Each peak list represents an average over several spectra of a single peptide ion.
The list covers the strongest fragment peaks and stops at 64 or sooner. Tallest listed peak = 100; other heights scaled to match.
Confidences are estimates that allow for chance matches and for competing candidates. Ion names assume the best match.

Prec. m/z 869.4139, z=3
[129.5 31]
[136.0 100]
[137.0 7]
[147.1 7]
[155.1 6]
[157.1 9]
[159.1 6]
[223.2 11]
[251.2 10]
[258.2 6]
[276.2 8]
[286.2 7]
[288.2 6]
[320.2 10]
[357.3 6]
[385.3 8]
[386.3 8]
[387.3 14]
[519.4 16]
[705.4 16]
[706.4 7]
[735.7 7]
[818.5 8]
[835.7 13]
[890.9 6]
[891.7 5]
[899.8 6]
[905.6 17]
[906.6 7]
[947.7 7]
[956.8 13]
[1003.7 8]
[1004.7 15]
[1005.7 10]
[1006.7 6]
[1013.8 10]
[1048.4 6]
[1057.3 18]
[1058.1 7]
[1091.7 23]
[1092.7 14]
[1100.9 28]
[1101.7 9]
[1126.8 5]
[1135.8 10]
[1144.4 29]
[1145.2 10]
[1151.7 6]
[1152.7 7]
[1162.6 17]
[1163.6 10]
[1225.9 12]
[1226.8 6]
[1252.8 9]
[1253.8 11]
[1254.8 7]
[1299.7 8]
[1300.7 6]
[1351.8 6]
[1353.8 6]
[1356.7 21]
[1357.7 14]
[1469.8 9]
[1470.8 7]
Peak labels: [(136.0, "Y immonium"), (147.1, "y1+"), (157.1, "b2+"), (159.1, "W immonium"), (258.2, "y2-H2O+"), (276.2, "y2+"), (320.2, "b3+"), (387.3, "y3-H2O+"), (519.4, "y4+"), (705.4, "y5+"), (706.4, "y5+ M+1"), (735.7, "y12++"), (818.5, "y6+"), (835.7, "y14++"), (899.8, "y15++"), (905.6, "y7+"), (906.6, "y7+ M+1"), (947.7, "y16-H2O++"), (956.8, "y16++"), (1004.7, "y17-H2O++"), (1013.8, "y17++"), (1057.3, "y18++"), (1091.7, "y8+"), (1092.7, "y8+ M+1"), (1100.9, "y19++"), (1144.4, "y20++"), (1162.6, "y9+"), (1163.6, "y9+ M+1"), (1225.9, "y21++"), (1299.7, "y10+"), (1300.7, "y10+ M+1"), (1356.7, "y11+"), (1357.7, "y11+ M+1"), (1469.8, "y12+"), (1470.8, "y12+ M+1")]
Sequences that fit:
  GVYSSSNNQSLLGHAWSLWNEEK - 99%
Share of listed intensity explained: 68% | Order not shown by the fragments: G1-V2, S10-L11, N20-E21

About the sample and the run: This one is from Zea mays. Fragment ions were generated by HCD. MS2 resolution: low (0.5 m/z tolerance).